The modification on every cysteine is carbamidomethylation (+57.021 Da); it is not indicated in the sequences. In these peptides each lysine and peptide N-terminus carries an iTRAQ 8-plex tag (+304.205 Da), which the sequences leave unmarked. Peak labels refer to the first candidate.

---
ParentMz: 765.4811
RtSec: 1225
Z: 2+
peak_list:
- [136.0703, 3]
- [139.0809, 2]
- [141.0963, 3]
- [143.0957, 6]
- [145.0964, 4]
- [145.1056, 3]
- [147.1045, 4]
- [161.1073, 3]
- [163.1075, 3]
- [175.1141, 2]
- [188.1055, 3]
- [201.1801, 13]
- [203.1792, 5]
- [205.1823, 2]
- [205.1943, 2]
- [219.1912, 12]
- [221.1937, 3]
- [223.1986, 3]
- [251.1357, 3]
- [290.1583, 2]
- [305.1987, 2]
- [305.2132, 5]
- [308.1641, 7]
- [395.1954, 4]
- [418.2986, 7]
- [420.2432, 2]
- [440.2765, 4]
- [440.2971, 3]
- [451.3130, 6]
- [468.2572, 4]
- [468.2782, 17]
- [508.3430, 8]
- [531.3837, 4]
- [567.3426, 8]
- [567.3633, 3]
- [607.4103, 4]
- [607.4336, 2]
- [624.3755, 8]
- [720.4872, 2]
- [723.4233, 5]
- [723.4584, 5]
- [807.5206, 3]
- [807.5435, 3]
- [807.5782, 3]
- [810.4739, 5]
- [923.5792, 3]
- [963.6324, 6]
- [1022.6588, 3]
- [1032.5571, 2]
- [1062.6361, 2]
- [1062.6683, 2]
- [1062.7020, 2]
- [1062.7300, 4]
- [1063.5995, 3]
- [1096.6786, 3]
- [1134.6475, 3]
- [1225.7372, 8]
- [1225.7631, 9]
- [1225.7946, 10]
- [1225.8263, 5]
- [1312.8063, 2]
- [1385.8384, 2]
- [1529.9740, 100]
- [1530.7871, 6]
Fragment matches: 451.3130 y1 +K, 508.3430 y2 +G, 607.4103 y3 +V, 720.4872 y4 +L, 807.5206 y5 +S, 963.6324 y7 +GV, 1062.6683 y8 +V, 468.2782 b1 +Y, 567.3426 b2 +V, 624.3755 b3 +G, 723.4233 b4 +V, 810.4739 b5 +S, 440.2765 a1, 305.2132 intact tag
Candidates: {"YVGVSLVGK": "99%"}
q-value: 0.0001
Neutral mass: 1528.948 Da

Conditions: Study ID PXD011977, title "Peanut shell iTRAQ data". Organism of origin: Arachis hypogaea. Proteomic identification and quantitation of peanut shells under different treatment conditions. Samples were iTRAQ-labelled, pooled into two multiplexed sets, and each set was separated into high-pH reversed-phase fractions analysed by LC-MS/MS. The sample: run type: fraction series; material: shell; extract: high-pH reversed-phase peptide fraction; itraq channels: mixed treatment conditions. Digestion protease: trypsin. Acquisition was done on TripleTOF 5600.